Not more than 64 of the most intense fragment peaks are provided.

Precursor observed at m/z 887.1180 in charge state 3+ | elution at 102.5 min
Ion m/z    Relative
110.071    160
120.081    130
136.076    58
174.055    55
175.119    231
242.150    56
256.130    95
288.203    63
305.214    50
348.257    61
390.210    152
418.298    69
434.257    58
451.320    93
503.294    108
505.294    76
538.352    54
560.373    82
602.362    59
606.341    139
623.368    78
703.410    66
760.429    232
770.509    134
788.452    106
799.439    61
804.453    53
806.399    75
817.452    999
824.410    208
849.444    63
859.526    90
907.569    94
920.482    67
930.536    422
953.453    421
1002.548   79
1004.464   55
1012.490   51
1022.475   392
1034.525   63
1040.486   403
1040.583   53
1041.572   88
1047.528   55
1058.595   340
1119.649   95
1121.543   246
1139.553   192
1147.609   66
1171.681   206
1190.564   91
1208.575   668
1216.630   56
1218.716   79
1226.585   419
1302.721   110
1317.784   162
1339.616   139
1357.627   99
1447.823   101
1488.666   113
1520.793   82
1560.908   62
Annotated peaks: 175.12: y1 +R, 390.21: y4 +GSA, 503.29: y5 +I, 602.36: y6 +V, 703.41: y7 +T, 760.43: y8 +G, 817.45: y9 +G, 930.54: y10 +L, 1058.60: y11 +Q, 1171.68: y12 +L, 1302.72: y13 +M, 434.26: b1 +[+304.2071]-E, 505.29: b2 +A, 606.34: b3 +T, 1357.63: b9, 1488.67: b10 +M, 799.44: y9-H2O, 1040.58: y11-H2O, 1041.57: y11-NH3, 1339.62: b9-H2O, 305.21: whole tag
Call: [+304.2071]-EATW[+15.9949]ESVSM[+15.9949]MLQLGGTVIGSAR (confidence 70%); [+304.2071]-EATWESVSM[+15.9949]M[+15.9949]LQLGGTVIGSAR (confidence 25%)
Too few site-determining ions to place the modification firmly.

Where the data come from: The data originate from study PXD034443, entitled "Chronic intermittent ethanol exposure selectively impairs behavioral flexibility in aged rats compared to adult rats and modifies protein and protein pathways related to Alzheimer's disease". Sample: Rattus norvegicus. Digested with trypsin. Acquisition instrument: Q Exactive HF.